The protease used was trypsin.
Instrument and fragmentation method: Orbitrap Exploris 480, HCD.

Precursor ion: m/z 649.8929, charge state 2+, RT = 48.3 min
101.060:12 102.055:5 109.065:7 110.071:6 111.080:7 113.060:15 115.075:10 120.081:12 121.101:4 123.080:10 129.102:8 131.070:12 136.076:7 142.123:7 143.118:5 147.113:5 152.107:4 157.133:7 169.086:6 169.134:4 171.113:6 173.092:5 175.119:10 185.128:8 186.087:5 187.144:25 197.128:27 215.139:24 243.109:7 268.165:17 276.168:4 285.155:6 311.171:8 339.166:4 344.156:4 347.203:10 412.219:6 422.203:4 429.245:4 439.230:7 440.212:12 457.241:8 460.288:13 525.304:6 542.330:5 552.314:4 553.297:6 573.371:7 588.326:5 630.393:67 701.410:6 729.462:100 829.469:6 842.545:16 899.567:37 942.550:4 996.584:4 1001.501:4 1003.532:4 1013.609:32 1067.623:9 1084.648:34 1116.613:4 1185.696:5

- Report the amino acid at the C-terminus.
  Residue: arginine (R).

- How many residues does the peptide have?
  Its length is 13 residues.

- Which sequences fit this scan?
  1) LTANGIVGLLATR (prob. 99%)

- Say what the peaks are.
  internal GI-CO at 143.118; internal LA-CO at 157.133; internal GI at 171.113; internal TA at 173.092; y1 at 175.119; internal LA at 185.128; internal AN at 186.087; a2 at 187.144; b2-H2O at 197.128; b2 at 215.139; internal ANG at 243.109; b3-H2O at 268.165; y2 at 276.168; internal NGI at 285.155; internal TANG at 344.156; y3 at 347.203; a5 at 429.245; b5-H2O at 439.230; b5-NH3 at 440.212; b5 at 457.241; y4 at 460.288; b6-H2O at 552.314; b6-NH3 at 553.297; y5 at 573.371; y6 at 630.393; y7 at 729.462; y8 at 842.545; y9 at 899.567; y10-NH3 at 996.584; y10 at 1013.609; y11-NH3 at 1067.623; y11 at 1084.648; y12 at 1185.696

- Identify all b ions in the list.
  b2 and b5.